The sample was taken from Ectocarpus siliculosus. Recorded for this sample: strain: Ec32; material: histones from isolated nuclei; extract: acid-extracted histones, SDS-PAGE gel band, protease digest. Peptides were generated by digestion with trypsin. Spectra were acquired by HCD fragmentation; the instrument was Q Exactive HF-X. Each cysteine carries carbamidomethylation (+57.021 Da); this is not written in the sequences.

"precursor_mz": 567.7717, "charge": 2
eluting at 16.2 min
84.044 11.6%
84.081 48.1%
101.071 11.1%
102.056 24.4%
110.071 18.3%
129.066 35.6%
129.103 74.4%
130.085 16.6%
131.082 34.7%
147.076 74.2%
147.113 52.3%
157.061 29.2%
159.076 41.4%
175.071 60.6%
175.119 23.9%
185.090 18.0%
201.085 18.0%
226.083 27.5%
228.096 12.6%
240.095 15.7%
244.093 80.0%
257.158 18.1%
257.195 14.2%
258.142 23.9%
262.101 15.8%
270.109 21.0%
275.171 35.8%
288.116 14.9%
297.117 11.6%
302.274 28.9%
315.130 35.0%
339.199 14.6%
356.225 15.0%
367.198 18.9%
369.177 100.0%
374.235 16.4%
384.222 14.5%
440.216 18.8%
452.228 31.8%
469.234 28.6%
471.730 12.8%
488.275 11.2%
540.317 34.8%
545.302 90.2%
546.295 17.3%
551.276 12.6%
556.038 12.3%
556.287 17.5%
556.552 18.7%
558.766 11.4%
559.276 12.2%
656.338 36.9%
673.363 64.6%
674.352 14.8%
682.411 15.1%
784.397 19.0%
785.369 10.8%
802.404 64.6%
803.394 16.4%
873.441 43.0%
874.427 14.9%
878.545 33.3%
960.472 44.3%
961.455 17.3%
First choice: SSSAEQGNVQK
Est. probability: 99%
Modifications: none
Theoretical neutral mass: 1133.5313 Da
Error: -2.1 ppm
Matched intensity: 61%
Bond coverage: 9 of 10
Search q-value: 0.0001
Species: Ectocarpus siliculosus
Neutral mass: 1133.529 Da
Annotated peaks: 147.11: y1; 275.17: y2; 374.24: y3; 488.28: y4; 545.30: y5; 673.36: y6; 802.40: y7; 873.44: y8; 960.47: y9; 175.07: b2; 262.10: b3; 129.10: y1-H2O; 130.09: y1-NH3; 257.16: y2-H2O; 258.14: y2-NH3; 656.34: y6-NH3; 784.40: y7-H2O; 785.37: y7-NH3; 471.73: y9-H2O^2; 157.06: b2-H2O; 244.09: b3-H2O; 315.13: b4-H2O; 147.08: a2; 558.77: prec-H2O^2; 131.08: int SA-CO; 159.08: int SA; 201.09: int AE; 84.04: E-H2O immonium; 84.08: K-NH3 immonium; 101.07: Q immonium; 102.06: E immonium